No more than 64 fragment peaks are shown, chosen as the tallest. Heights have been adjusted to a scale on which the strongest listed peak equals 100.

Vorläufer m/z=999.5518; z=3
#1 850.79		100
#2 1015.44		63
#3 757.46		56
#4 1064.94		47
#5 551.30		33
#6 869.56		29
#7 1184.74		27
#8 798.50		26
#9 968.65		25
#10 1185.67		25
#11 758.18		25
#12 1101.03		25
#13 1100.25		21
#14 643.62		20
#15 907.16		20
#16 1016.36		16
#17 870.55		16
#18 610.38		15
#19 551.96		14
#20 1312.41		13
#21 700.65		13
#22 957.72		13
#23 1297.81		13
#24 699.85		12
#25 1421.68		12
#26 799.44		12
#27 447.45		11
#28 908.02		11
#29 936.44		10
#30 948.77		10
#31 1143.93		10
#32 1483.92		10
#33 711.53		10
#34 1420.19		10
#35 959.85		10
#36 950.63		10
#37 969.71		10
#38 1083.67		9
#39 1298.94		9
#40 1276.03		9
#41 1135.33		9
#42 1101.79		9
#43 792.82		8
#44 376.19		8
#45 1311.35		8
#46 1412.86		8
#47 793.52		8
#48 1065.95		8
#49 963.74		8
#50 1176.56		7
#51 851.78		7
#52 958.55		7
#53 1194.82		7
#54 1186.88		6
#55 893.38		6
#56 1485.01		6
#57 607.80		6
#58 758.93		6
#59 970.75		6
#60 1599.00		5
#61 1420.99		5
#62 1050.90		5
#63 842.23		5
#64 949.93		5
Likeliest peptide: [+229.1629]-ASPSK[+229.1629]GDIALDADITDVASTYAK[+229.1629], high, 99%
Mods: a TMT 6/10/11-plex tag on the N-terminus, a TMT 6/10/11-plex tag on K5 and a TMT 6/10/11-plex tag on K23 | Molecular formula: C123[13C]12H221N28[15N]3O44 | Theoretical neutral mass: 2995.6322 Da | Precursor mass error: +0.4 ppm | Matched intensity: 71% | Bond coverage: 16 of 22 | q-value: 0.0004 | Residues the ladder does not order: A1-D7
Fragment annotation:
#1 850.79		100 <b13^2>
#2 1015.44		63 <b16^2>
#3 757.46		56 <b11^2>
#4 1064.94		47 <b17^2>
#5 551.30		33 <b7^2>
#6 869.56		29 <y6>
#7 1184.74		27 <y9>
#8 798.50		26 <y5>
#9 968.65		25 <y7>
#10 1185.67		25 <y9+i>
#11 758.18		25 <?>
#12 1101.03		25 <?>
#13 1100.25		21 <b18^2>
#14 643.62		20 <b9^2>
#15 907.16		20 <b14^2>
#16 1016.36		16 <?>
#17 870.55		16 <y6+i>
#18 610.38		15 <y3>
#19 551.96		14 <?>
#20 1312.41		13 <?>
#21 700.65		13 <?>
#22 957.72		13 <b15^2>
#23 1297.81		13 <y10>
#24 699.85		12 <?>
#25 1421.68		12 <?>
#26 799.44		12 <y5+i>
#27 447.45		11 <y2>
#28 908.02		11 <?>
#29 936.44		10 <?>
#30 948.77		10 <y16^2 or b15-H2O^2>
#31 1143.93		10 <b19^2>
#32 1483.92		10 <y12>
#33 711.53		10 <y4>
#34 1420.19		10 <?>
#35 959.85		10 <?>
#36 950.63		10 <y7-H2O>
#37 969.71		10 <y7+i>
#38 1083.67		9 <y8>
#39 1298.94		9 <y10+i>
#40 1276.03		9 <b21^2>
#41 1135.33		9 <?>
#42 1101.79		9 <?>
#43 792.82		8 <b12^2>
#44 376.19		8 <y1>
#45 1311.35		8 <b22^2>
#46 1412.86		8 <y11>
#47 793.52		8 <?>
#48 1065.95		8 <?>
#49 963.74		8 <?>
#50 1176.56		7 <?>
#51 851.78		7 <?>
#52 958.55		7 <?>
#53 1194.82		7 <?>
#54 1186.88		6 <?>
#55 893.38		6 <?>
#56 1485.01		6 <y12+i>
#57 607.80		6 <b8^2>
#58 758.93		6 <?>
#59 970.75		6 <?>
#60 1599.00		5 <y13>
#61 1420.99		5 <?>
#62 1050.90		5 <?>
#63 842.23		5 <?>
#64 949.93		5 <?>

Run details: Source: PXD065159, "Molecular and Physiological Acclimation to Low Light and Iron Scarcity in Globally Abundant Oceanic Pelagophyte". Species: Pelagomonas calceolata. Sample details: strain: CCMP1756; material: cells; medium: Aquil synthetic seawater; mixed conditions: iron replete, deplete and resupply at high and low light, day and night, plus pooled reference; fraction: 9. Digest: trypsin. Acquisition details: instrument LTQ Orbitrap Velos, fragmentation CID. Fragment masses are of low resolution, good to about 0.5 m/z.